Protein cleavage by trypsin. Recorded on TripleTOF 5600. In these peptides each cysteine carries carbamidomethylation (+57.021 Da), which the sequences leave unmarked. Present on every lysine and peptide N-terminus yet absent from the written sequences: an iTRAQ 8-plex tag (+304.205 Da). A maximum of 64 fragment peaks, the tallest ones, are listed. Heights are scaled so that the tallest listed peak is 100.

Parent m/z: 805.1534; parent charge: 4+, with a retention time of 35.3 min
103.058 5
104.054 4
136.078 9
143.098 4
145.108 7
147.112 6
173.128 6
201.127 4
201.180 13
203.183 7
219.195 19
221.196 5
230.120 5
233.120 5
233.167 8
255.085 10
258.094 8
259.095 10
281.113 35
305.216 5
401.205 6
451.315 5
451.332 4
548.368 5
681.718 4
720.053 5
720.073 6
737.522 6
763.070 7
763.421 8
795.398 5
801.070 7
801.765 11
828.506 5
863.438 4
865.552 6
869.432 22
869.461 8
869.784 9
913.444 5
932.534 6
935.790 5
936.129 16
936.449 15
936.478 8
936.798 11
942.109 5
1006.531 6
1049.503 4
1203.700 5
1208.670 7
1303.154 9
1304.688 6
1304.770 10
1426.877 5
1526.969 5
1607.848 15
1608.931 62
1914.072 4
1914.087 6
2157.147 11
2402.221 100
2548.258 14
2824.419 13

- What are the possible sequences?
  * KEEKVEEEEDEDFGMSLFD (0.99)

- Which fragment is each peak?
  imm. M at 104.054, y2 at 281.113, b9^3 at 681.718, b10^3 at 720.053, b1 at 737.522, b11^3 at 763.070, b6^2 at 828.506, b14^3 at 869.432, b5 at 1526.969, b8 at 1914.087, b12 at 2402.221, b16 at 2824.419

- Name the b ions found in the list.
  b1, b5, b6, b8, b9, b10, b11, b12, b14 and b16.